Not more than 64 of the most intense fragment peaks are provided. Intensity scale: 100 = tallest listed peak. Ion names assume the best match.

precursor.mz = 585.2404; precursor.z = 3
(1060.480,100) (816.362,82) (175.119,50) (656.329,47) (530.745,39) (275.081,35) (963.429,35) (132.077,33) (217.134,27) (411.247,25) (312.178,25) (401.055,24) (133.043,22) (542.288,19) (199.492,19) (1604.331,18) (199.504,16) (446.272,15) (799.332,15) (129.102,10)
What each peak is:
ion	m/z
y1	175.119
y2	312.178
y3	411.247
y4	542.288
y5	656.329
y6	816.362
y7	963.429
y8	1060.480
y8^2+	530.745
b2	275.081
y6-NH3	799.332
immonium C(cam)	133.043
Putative IDs:
* NC[Carbamidomethyl]C[Carbamidomethyl]SATPFC[Carbamidomethyl]NMVHR [secure, 99%]
Modifications: carbamidomethylation on C2, carbamidomethylation on C3 and carbamidomethylation on C9
Cleavages seen: 9 of 13
Order taken from the database: N1-C2, C3-T6

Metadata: Species of origin: Rattus norvegicus. Sample conditions: method: nanoLC-MS/MS, data-dependent acquisition, label-free. The protein sample was treated with trypsin for digestion.